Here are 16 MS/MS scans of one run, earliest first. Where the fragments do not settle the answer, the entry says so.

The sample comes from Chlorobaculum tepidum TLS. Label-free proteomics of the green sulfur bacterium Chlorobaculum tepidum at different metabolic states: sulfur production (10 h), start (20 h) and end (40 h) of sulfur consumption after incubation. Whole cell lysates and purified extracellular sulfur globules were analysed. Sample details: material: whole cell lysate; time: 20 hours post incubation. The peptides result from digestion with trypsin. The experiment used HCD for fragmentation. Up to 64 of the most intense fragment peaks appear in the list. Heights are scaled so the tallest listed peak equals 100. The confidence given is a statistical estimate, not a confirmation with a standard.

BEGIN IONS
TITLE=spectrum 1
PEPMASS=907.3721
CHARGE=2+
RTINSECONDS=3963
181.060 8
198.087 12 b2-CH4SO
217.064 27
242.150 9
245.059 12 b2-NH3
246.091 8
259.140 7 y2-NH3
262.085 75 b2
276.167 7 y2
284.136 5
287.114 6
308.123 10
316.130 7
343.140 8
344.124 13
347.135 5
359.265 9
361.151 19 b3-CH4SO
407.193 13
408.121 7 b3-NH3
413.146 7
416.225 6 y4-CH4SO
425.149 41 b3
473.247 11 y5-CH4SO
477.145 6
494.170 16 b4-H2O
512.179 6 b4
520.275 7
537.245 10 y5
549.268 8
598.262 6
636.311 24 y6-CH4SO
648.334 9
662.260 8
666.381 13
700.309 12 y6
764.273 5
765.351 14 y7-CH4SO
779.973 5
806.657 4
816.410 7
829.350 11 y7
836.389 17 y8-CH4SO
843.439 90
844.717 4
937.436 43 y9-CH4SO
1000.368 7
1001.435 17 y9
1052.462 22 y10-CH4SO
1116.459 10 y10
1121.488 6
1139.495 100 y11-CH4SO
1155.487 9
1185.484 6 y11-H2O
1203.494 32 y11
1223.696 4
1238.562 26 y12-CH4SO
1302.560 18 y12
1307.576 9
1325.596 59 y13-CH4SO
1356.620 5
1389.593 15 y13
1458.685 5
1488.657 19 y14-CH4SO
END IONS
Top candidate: M(ox)NYSVSDTAEYGGM(ox)TR, probability 99%
Chemical formula: C73H112N20O30S2
Stretches of unproven order: M1-N2, T8-A9, G12-M14, T15-R16

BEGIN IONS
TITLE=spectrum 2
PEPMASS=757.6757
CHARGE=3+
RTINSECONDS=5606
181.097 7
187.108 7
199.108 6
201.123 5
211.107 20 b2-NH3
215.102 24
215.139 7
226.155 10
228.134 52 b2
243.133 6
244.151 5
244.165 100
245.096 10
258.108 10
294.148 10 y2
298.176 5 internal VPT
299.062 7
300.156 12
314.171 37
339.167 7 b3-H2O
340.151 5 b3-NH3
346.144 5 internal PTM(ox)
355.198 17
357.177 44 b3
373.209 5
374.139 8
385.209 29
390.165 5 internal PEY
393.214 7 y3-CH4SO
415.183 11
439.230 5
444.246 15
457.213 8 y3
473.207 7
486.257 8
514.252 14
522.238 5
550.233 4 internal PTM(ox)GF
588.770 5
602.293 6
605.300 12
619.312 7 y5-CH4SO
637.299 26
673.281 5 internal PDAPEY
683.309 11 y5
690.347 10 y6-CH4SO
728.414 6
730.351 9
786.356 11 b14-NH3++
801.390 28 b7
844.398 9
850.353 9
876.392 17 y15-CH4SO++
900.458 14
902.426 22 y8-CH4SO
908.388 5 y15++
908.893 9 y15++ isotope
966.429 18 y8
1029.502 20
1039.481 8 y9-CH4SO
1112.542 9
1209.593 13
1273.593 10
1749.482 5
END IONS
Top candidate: VQEVPTM(ox)GFYHPDAPEYM(ox)K, probability 90%
Chemical formula: C102H147N23O32S2
Stretches of unproven order: V1-Q2, P5-M7, G8-H11, P12-A14, P15-E16, M18-K19
Another precursor seems to contribute: IEPM(ox)EVAQYYTR, 2+, precursor 758.36. Ions: b2 243.13, y3 439.23, y4 602.29, y5 730.35, y7 900.46, y8 1029.50, y10 1273.59

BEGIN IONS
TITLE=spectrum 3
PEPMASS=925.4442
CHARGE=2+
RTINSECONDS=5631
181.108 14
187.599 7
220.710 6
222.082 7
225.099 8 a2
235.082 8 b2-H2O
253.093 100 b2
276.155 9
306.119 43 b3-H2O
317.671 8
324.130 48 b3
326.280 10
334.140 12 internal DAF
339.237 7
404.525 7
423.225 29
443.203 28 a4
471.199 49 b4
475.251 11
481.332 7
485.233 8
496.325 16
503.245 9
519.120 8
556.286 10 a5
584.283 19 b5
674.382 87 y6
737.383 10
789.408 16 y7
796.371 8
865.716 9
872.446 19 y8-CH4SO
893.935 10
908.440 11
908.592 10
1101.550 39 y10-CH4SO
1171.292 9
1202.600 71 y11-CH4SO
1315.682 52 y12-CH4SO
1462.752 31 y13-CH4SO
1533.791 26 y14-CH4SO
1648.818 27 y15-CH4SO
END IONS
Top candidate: HDAFLTTQM(ox)DGTVIER, probability 90%
Chemical formula: C78H124N22O28S
Stretches of unproven order: H1-D2, T6-M9, G11-R16

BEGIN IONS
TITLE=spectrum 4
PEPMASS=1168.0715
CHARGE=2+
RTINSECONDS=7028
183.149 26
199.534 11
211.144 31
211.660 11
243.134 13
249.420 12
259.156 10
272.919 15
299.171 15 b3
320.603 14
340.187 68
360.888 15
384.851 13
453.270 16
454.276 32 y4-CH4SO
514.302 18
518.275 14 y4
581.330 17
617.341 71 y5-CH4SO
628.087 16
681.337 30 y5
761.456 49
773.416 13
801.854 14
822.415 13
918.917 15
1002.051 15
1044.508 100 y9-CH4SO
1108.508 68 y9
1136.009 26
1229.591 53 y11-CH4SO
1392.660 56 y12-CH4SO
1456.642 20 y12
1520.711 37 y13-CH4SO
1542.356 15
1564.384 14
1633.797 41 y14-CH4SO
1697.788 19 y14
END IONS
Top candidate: LGQPLELQYGQPQSDYPVM(ox)R, probability 90%
Chemical formula: C103H159N27O33S
Stretches of unproven order: L1-Q3, P4-E6, L7-Q8, Y9-Q11, P12-D15, P17-R20

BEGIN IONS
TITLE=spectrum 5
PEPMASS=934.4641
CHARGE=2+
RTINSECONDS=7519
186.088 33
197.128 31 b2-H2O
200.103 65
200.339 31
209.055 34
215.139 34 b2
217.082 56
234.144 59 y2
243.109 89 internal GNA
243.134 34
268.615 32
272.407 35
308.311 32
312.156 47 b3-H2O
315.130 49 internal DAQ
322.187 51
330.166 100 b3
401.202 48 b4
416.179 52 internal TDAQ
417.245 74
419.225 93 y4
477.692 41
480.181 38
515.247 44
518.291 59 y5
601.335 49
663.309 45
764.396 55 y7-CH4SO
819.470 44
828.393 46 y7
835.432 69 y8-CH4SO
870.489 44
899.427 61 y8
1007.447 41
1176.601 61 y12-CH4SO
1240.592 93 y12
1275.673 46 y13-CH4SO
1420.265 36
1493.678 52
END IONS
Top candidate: LTDAQVGNAVAYM(ox)VGQSK, probability 99%
Chemical formula: C79H130N22O28S
Stretches of unproven order: L1-T2, Q5-V6, G7-V10, Y12-M13, G15-Q16, S17-K18

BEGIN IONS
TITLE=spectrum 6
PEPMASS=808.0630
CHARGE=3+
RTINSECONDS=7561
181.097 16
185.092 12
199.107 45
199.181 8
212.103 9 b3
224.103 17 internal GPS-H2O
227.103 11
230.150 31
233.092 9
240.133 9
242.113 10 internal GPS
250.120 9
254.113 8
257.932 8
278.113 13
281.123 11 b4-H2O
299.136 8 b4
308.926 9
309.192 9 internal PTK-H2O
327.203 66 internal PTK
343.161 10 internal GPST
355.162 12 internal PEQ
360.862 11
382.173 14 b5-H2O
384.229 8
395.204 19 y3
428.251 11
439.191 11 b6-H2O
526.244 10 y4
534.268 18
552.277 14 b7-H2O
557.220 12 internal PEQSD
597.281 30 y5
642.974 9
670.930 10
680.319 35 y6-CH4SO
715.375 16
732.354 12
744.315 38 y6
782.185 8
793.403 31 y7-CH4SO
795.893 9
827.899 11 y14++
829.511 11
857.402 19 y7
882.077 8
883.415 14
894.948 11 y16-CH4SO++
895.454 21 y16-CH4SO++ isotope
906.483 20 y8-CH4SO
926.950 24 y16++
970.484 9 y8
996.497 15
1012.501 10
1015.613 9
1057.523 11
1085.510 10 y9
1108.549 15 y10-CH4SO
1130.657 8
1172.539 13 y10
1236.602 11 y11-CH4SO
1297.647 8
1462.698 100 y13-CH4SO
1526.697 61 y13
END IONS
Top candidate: GGPSTGLPTKPEQSDLLM(ox)AMYGR, probability 99%
Chemical formula: C103H168N28O35S2
Stretches of unproven order: G1-P3, T5-L7, P8-T9, P11-Q13, Y21-R23

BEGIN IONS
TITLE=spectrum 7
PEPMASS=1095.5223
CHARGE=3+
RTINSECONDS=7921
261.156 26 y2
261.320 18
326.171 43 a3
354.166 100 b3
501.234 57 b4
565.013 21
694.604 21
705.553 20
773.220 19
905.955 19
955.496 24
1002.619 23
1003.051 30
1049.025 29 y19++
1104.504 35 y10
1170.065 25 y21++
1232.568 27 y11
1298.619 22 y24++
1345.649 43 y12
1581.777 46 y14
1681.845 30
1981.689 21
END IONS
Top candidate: (pyro)-QEIFSTAADNQTSVEVHVLQGERPMASDNK, probability 90%
Chemical formula: C138H218N40O51S
Stretches of unproven order: Q1-I3, S5-T6, A7-D9, N10-Q11, T12-V16, H17-V18, G21-D28, N29-K30

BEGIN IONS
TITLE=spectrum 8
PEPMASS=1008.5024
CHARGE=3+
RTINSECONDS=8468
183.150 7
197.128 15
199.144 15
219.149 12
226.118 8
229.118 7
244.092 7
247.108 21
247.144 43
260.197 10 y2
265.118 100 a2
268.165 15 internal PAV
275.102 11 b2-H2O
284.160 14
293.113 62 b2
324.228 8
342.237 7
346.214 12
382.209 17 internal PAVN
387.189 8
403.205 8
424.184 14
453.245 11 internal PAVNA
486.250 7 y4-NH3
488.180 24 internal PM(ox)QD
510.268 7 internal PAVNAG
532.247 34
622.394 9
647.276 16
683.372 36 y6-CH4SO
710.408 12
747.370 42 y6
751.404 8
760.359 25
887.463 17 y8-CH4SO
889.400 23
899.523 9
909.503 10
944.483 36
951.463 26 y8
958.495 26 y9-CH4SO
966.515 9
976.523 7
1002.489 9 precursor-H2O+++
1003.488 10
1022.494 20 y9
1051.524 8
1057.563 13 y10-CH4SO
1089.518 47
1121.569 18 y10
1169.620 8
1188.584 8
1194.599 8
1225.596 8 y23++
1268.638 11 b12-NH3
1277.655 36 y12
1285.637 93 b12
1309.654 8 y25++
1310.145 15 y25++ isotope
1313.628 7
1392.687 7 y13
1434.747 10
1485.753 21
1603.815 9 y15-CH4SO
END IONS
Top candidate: EYIPAVNAGIQEAM(ox)KDGVVAGFPM(ox)QDIK, probability 90%
Chemical formula: C133H211N33O43S2
Stretches of unproven order: E1-Y2, P4-A5, V6-E12, A13-K15, G17-V18, G21-F22, P23-D26, I27-K28
Another precursor seems to contribute: VVENGQVTDKVVM(ox)LSAEDEENKITVPVSIELDENNR, 4+, precursor 1008.00. Ions: b2 199.14, y3 403.21, y4 532.25, y5 647.28, y6 760.36, y7 889.40, y9 1089.52, b11 1169.62, y10 1188.58, y13 1485.75

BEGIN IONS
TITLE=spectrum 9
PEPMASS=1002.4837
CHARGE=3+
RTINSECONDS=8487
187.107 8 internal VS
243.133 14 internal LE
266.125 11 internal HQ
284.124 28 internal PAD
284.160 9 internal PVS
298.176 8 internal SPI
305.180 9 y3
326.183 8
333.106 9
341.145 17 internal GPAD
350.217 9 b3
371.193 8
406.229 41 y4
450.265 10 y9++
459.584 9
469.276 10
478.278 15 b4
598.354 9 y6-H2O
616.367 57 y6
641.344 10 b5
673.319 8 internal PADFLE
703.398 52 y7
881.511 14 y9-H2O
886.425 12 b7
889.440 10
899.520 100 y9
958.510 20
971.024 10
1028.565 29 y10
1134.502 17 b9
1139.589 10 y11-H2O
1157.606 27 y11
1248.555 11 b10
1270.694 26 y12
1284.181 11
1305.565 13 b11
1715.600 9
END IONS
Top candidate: LVHQYMNTM(ox)NGPADFLEEPVSPITGTK, probability 90%; alternatively LVHQYM(ox)NTMNGPADFLEEPVSPITGTK, probability 10%
Same sequence; the site is what is uncertain.
Chemical formula: C132H205N33O43S2
Stretches of unproven order: L1-H3, M6-N7, T8-M9, P12-F15, P19-V20, P22-I23, G25-K27

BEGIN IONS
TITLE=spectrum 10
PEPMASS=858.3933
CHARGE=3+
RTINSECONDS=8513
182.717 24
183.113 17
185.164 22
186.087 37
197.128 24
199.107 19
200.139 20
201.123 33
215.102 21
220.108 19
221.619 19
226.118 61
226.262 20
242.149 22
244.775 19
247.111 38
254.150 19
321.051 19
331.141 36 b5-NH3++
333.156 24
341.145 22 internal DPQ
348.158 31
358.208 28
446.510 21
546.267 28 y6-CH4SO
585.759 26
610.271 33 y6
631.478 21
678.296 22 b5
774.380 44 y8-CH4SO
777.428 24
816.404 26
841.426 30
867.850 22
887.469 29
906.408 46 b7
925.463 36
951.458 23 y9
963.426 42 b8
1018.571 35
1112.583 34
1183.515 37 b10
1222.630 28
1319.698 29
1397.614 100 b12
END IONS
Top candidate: WRDGYIDGYGVDPQLVEGM(ox)AGMK, probability 45%; alternatively WRDGYIDGYGVDPQLVEGMAGM(ox)K, probability 40%
Same sequence; the site is what is uncertain.

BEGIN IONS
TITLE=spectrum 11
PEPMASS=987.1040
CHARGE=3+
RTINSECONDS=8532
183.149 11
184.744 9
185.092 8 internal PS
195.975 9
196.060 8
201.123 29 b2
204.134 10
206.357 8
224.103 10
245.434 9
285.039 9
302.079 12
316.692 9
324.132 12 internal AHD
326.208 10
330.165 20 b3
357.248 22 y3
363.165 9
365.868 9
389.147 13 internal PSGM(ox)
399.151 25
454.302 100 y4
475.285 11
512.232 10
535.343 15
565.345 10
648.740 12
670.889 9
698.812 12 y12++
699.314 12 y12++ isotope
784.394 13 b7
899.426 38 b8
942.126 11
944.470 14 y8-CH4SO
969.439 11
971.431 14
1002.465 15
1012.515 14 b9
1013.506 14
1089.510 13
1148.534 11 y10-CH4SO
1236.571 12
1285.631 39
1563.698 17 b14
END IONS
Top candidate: SLEVFAHDIYGDTDPSGM(ox)M(ox)YDEPPIK, probability 90%
Chemical formula: C130H191N29O46S2
Stretches of unproven order: S1-L2, V4-H7, Y10-D14, P15-E22, P24-K26

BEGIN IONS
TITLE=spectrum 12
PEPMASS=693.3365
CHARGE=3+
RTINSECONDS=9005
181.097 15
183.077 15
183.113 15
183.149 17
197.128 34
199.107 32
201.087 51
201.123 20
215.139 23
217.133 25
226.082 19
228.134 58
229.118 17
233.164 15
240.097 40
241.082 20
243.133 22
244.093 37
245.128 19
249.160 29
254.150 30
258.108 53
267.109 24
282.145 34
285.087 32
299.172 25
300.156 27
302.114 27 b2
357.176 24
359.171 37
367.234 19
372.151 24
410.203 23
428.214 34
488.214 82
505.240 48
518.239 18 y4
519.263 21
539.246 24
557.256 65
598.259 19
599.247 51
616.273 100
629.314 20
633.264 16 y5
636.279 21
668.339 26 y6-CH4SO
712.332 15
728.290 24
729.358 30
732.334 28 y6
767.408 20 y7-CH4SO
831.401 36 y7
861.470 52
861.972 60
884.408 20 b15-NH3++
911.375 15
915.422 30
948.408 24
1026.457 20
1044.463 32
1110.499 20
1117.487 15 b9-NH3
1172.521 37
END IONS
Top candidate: WDLELYENALVVDSHM(ox)K, probability 90%
Chemical formula: C93H140N22O30S
Stretches of unproven order: W1-D2, L3-L10, S14-K17

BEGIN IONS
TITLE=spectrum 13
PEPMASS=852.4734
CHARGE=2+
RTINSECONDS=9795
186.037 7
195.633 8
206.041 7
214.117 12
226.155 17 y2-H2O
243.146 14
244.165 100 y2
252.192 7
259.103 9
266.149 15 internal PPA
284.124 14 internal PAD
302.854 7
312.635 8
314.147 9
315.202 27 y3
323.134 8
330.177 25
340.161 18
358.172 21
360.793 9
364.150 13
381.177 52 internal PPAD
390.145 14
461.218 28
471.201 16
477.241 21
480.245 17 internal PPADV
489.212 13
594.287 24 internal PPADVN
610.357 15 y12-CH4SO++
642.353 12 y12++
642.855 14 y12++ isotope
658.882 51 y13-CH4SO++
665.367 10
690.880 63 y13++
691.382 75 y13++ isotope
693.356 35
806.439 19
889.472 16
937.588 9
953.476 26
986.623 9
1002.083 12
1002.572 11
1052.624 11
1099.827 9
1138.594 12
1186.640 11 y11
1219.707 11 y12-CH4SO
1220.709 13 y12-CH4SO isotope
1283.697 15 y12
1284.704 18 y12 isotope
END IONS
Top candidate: (pyro)-QIVPPADVNVIM(ox)IAPK, probability 90%
Chemical formula: C78H130N18O22S
Stretches of unproven order: Q1-V3, A6-I13, P15-K16

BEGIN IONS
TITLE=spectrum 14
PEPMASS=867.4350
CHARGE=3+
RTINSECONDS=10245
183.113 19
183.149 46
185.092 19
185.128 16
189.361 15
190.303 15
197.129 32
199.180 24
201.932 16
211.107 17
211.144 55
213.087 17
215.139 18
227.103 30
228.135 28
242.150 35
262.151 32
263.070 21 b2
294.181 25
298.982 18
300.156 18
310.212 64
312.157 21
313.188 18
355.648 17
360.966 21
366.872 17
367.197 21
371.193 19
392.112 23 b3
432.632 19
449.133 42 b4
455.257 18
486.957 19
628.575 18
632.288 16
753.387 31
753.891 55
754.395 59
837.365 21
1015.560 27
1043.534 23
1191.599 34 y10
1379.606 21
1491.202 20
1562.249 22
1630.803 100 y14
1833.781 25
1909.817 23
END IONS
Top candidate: M(ox)DEGIPLVVPEVNPETIFDREGK, probability 60%

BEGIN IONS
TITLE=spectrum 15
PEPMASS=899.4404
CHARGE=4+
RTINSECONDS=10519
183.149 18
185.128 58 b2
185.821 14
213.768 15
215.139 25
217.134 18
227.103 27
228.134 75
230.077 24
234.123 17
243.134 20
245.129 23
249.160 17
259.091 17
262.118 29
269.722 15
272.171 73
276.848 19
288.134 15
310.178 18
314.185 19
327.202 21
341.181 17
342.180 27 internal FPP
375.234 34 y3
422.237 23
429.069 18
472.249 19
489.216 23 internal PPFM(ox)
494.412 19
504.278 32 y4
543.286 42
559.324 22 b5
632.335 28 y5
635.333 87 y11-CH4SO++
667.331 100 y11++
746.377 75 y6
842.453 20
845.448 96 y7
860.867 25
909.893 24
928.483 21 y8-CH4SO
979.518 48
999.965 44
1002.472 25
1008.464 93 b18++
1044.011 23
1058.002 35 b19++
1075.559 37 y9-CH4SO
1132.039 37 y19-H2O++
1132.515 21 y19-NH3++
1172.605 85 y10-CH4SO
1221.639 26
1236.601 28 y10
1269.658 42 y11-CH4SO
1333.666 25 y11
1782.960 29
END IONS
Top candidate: ALINFMLDTHSANHGYTEVFPPFM(ox)VNQESLR, probability 90%
Chemical formula: C161H240N42O48S2
Stretches of unproven order: A1-L2, I3-F5, M6-E18, P22-M24, S29-R31

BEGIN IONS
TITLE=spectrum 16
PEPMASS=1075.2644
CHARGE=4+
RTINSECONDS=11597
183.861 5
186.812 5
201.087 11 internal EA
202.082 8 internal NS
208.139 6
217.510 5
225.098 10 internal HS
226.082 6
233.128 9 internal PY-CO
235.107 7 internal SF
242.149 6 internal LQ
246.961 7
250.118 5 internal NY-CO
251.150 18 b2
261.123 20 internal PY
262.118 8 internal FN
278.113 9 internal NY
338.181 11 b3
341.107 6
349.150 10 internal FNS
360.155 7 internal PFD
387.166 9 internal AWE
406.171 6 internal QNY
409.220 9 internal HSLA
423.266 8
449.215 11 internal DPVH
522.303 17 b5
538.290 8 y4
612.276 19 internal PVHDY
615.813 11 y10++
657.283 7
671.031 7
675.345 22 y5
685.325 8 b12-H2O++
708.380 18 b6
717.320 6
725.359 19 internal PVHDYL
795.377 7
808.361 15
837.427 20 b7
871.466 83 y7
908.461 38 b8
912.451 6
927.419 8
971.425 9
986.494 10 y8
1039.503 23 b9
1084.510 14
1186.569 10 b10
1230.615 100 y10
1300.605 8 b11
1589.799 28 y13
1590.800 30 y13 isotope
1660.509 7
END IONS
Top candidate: IHSLAWEAMFNSFLQNYAEVNNEPYVPFDPVHDYLK, probability 90%
Chemical formula: C201H281N47O57S
Stretches of unproven order: I1-H2, L4-A5, S12-E23, P24-V26, P27-F28, P30-V31, D33-K36